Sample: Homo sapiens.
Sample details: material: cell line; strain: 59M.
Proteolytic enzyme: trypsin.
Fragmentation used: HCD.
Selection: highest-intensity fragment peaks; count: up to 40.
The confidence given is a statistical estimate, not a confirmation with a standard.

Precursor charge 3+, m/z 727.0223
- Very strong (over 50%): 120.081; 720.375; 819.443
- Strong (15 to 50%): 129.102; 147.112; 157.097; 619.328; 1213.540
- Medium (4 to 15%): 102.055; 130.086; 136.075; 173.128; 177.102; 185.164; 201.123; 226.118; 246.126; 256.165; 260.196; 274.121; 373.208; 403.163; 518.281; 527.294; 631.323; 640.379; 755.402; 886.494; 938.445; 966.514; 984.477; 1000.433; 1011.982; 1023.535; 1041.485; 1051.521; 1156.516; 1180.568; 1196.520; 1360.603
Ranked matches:
- (carb)-IVDRIDNDGDGFVTTEELK, almost certain
Calculated mass: 2178.0441 Da
Intensity explained: 82%
Protein match: Reticulocalbin-1 (RCN1, Q15293)
Protein positions: 87-105
Organism: Homo sapiens
Order not shown by the fragments: D3-R4, N7-D8
What each peak is:
102.055 imm. E
120.081 imm. F
129.102 a1
130.086 y1-NH3
147.112 y1
157.097 b1
173.128 internal VT-CO
201.123 internal VT
256.165 b2
260.196 y2
518.281 y4
527.294 b4
619.328 y5
640.379 b5
720.375 y6
755.402 b6
819.443 y7
966.514 y8
984.477 b8
1011.982 y18^2
1023.535 y9
1041.485 b9
1156.516 b10
1196.520 b11-NH3
1213.540 b11
1360.603 b12